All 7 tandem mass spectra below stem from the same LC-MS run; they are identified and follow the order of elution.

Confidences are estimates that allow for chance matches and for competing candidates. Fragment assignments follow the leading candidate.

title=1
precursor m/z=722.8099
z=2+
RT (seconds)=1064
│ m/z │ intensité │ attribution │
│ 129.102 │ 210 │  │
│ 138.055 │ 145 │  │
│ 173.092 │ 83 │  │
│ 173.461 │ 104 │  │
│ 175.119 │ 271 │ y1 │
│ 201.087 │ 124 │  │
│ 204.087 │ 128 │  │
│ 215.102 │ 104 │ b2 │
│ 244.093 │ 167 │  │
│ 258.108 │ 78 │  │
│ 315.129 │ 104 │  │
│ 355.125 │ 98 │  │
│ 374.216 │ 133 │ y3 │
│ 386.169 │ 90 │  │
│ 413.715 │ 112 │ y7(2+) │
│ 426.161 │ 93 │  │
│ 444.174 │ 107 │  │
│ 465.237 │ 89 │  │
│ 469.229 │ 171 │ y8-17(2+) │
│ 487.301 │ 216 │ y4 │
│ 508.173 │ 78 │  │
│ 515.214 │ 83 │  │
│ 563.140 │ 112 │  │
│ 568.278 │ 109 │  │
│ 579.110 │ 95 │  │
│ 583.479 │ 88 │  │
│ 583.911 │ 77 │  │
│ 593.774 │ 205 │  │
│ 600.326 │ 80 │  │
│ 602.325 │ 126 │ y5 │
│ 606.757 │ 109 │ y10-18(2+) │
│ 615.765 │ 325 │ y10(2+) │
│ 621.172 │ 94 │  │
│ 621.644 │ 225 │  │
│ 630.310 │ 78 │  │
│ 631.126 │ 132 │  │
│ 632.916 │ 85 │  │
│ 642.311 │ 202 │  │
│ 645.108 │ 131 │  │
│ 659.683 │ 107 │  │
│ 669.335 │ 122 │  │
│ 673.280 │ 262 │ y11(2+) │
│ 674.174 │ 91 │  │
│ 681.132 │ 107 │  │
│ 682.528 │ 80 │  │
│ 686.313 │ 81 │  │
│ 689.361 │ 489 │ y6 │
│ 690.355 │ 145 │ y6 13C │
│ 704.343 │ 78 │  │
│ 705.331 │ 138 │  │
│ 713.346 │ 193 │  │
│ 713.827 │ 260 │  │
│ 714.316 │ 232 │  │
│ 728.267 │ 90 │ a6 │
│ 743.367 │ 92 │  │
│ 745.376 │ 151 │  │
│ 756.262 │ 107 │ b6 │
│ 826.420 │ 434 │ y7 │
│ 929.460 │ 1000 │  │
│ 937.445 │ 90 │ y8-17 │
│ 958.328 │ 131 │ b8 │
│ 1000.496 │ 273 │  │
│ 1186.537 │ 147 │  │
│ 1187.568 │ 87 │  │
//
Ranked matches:
  VDC[+58.0055]DQHSDIAQR: 90%
From protein: Endoplasmic reticulum resident protein 44 (Erp44, Q9D1Q6)
Apparently also in the isolation window: AEDGAAPSPSSETPK (2+), giving 201.087 (b2); 444.174 (b5); 515.214 (b6); 745.376 (y7); 929.460 (y9); 1000.496 (y10)

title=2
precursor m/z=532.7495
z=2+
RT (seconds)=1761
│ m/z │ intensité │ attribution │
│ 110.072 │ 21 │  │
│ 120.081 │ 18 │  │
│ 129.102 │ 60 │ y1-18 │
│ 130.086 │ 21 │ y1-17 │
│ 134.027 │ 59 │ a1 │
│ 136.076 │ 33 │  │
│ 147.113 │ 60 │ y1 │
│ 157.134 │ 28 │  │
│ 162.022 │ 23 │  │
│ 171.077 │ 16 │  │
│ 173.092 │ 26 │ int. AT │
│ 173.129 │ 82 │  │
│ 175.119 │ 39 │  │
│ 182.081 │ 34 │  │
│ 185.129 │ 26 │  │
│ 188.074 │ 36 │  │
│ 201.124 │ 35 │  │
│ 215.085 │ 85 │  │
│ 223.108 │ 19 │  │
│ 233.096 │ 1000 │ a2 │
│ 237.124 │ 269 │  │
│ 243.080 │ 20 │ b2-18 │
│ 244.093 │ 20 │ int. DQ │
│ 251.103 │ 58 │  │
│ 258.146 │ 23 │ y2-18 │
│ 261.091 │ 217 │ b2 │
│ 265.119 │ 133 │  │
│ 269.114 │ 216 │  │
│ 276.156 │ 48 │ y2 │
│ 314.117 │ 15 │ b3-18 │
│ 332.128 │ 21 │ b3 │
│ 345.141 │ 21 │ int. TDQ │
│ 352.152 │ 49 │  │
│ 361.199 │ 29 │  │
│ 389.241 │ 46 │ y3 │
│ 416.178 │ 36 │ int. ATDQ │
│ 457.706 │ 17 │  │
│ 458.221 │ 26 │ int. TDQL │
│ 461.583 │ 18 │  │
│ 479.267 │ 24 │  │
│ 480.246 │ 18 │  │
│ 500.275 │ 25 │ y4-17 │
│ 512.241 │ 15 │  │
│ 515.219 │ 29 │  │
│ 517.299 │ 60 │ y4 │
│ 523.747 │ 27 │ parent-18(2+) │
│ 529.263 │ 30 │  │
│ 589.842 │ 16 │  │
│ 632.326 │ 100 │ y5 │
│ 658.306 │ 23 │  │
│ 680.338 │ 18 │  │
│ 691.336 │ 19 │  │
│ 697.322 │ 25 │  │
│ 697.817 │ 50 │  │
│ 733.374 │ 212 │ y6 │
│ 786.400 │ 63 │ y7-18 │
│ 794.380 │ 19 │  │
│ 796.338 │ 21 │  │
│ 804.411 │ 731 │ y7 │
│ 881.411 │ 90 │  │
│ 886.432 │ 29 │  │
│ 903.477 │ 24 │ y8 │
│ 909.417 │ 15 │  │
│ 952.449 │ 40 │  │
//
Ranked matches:
  C[+58.0055]VATDQLEK: 90%

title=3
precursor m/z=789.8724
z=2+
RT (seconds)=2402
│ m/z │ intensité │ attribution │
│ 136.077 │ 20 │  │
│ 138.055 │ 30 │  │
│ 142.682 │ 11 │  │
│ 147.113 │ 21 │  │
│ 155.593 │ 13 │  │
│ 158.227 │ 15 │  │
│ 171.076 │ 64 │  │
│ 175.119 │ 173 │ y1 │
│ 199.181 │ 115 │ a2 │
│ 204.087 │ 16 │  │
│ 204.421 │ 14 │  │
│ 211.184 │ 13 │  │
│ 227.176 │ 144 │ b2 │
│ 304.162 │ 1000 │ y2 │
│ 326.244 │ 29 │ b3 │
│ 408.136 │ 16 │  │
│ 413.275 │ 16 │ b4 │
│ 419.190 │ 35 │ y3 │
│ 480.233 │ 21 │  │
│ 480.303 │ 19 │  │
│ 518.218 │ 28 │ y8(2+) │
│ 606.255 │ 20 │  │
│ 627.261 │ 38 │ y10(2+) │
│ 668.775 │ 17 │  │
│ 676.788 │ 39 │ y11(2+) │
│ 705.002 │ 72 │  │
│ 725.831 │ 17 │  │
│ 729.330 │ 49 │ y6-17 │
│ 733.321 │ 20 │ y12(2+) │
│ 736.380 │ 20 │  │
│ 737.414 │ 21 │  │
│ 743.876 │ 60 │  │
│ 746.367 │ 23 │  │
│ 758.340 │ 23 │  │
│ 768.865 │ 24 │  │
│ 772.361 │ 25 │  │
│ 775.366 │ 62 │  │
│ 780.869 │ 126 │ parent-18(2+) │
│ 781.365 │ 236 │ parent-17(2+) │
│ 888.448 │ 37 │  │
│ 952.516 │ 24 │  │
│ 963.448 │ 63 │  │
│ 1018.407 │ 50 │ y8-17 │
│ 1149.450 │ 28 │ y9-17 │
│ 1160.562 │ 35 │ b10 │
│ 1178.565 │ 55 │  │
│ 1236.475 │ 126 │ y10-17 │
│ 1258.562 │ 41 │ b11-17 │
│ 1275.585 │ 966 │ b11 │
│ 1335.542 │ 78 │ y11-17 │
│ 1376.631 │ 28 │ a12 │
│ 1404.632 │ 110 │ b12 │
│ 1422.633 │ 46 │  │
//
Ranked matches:
  LLVSMC[+58.0055]QGNRDER: 90%
From protein: Annexin A7 (Anxa7, Q07076)

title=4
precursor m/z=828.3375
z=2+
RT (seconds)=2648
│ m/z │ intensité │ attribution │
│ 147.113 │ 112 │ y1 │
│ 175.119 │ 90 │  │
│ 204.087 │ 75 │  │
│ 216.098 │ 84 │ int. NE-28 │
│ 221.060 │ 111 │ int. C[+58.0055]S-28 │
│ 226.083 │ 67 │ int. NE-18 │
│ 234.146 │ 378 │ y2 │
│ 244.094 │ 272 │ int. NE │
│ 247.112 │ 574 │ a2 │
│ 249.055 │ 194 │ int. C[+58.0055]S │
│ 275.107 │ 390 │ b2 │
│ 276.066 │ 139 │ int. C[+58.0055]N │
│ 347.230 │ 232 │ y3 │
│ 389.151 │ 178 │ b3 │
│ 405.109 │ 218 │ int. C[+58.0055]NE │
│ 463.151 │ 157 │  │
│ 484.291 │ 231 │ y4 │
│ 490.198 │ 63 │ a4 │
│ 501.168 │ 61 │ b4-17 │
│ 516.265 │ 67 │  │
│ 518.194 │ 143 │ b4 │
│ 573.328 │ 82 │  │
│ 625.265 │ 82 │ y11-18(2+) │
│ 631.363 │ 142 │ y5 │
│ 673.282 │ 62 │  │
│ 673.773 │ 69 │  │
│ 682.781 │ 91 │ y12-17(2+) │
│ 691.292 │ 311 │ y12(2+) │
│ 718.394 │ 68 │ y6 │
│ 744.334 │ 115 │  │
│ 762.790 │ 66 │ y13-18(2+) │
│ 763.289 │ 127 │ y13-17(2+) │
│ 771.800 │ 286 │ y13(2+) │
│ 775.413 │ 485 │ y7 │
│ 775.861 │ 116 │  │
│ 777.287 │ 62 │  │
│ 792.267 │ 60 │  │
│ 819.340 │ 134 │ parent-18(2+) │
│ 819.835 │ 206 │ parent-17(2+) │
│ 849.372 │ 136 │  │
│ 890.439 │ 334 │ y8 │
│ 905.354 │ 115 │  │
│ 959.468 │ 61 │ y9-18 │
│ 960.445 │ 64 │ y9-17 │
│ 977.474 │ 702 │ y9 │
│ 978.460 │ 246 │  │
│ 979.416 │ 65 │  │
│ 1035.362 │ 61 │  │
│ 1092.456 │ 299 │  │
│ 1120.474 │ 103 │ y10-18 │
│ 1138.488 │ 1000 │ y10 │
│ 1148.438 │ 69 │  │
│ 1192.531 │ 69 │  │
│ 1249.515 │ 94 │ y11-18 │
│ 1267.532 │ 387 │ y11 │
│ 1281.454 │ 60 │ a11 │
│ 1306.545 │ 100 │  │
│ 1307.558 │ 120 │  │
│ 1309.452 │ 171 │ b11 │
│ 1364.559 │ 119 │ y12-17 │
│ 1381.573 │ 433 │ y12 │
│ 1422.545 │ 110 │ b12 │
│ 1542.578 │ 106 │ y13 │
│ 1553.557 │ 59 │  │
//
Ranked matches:
  LC[+58.0055]NEC[+58.0055]SDGSFHLSK: 90%
From protein: Basement membrane-specific heparan sulfate proteoglycan core protein (Hspg2, Q05793)

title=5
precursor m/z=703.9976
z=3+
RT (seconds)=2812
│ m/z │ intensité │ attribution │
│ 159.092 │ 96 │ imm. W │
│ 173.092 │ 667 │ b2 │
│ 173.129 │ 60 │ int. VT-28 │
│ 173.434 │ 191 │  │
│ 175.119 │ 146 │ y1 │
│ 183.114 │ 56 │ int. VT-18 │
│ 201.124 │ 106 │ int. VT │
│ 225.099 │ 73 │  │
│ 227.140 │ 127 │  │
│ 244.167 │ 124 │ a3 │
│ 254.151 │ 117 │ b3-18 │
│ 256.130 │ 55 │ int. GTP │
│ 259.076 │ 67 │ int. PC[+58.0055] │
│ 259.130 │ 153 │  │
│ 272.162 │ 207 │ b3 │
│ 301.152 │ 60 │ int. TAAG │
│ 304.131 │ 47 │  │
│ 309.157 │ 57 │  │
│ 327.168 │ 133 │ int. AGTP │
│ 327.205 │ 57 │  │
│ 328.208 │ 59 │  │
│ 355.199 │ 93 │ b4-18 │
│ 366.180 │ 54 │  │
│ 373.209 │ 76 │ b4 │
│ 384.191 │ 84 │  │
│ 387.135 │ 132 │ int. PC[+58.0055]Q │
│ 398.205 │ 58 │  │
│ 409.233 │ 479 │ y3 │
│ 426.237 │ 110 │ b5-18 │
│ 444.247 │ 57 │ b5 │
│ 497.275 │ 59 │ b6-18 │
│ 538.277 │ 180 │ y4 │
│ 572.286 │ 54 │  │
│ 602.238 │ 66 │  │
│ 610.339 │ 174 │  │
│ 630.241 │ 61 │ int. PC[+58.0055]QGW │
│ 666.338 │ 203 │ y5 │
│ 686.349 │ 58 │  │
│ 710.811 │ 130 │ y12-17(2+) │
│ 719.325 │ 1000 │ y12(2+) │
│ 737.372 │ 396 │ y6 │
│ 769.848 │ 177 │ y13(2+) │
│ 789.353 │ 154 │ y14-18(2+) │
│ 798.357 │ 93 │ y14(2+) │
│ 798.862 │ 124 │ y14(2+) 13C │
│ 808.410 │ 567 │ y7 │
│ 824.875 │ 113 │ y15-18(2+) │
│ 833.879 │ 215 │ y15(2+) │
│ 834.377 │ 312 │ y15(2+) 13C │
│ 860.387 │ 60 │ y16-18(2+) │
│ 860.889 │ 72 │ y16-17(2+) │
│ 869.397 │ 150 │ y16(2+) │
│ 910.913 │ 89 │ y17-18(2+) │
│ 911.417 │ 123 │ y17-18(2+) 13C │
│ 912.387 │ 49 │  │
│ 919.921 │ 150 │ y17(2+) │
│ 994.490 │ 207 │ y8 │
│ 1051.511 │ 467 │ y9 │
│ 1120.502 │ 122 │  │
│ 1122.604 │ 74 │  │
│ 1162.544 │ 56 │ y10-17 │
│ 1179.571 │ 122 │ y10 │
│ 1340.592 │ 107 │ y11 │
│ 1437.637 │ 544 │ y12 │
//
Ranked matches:
  TAVTAAGTPC[+58.0055]QGWAAQEPHR: 90%
From protein: Plasminogen (Plg, P20918)

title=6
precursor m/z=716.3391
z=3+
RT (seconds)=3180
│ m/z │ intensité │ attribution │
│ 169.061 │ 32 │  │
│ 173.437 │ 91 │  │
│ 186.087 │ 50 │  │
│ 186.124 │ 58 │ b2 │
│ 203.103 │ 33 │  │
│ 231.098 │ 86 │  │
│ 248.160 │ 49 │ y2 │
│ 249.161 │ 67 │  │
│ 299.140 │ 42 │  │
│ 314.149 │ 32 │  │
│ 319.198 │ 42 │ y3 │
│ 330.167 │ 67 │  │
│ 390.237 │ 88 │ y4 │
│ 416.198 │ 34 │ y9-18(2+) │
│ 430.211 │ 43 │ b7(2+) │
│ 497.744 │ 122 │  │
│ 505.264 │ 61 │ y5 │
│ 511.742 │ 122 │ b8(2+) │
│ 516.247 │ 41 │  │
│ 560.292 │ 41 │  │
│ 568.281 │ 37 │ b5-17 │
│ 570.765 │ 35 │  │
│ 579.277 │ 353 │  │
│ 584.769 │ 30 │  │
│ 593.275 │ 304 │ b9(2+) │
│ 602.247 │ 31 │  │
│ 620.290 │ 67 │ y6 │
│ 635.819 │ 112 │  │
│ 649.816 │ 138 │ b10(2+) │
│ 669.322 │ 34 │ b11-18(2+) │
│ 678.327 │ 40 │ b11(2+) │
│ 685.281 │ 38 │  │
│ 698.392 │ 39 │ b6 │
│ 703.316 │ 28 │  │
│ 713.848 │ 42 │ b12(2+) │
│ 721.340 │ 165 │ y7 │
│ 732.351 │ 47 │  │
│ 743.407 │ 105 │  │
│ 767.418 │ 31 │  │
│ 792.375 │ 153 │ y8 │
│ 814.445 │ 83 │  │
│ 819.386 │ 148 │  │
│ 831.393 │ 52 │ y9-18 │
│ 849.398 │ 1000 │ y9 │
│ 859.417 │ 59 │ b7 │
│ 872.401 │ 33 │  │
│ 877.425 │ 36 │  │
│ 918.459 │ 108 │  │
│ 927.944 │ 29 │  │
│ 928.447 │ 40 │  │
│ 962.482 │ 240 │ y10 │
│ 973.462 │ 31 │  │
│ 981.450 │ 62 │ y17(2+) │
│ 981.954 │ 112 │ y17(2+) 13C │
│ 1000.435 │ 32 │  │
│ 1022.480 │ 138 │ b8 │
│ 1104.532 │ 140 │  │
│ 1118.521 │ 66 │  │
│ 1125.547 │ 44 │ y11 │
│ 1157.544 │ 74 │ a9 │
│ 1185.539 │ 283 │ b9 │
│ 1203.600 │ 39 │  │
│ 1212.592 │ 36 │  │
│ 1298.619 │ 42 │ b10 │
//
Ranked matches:
  GKENRLC[+58.0055]YYIGATDDAATK: 90%
From protein: Mesencephalic astrocyte-derived neurotrophic factor (Manf, Q9CXI5)

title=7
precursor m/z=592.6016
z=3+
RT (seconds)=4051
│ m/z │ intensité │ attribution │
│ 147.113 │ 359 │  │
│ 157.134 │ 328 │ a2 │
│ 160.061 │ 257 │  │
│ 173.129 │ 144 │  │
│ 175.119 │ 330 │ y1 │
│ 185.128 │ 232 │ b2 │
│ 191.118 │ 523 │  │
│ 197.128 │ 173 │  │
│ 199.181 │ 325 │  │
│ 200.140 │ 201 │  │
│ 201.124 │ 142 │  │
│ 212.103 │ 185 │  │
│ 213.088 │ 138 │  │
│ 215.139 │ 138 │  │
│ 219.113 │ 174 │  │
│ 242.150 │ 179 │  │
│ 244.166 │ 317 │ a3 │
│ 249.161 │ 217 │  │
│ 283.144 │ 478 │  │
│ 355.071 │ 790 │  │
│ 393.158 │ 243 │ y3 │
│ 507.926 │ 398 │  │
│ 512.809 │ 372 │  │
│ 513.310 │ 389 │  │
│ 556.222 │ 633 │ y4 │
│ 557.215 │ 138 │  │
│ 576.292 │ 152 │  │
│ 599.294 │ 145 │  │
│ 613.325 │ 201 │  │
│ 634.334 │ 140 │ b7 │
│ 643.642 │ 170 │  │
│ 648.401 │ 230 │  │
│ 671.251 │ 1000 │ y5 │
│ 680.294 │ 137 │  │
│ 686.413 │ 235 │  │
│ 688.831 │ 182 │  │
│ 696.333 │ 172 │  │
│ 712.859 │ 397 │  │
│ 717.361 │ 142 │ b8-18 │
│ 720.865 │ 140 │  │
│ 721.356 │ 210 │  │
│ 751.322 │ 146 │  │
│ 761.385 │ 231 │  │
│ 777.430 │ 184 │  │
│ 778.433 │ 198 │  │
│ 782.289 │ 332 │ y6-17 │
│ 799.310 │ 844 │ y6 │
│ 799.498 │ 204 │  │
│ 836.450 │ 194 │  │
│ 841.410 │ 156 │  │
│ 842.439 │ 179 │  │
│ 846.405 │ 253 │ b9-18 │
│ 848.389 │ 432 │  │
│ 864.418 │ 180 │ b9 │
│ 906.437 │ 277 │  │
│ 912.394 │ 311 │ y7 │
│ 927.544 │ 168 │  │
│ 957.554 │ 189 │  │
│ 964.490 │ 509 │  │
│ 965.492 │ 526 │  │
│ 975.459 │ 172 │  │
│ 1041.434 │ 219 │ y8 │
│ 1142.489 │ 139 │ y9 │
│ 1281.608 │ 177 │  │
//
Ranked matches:
  LASAYGATELQDYC[+58.0055]GR: 90%
From protein: Galectin-3-binding protein (Lgals3bp, Q07797)

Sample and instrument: The sample originates from Mus musculus. Conditions of this sample: material: placental extracellular vesicles; time: embryonic day 10.5; extract: size exclusion chromatography EVs, gel band. Digestion of the proteins employed trypsin. The mass spectrometer used for acquisition was Orbitrap Fusion.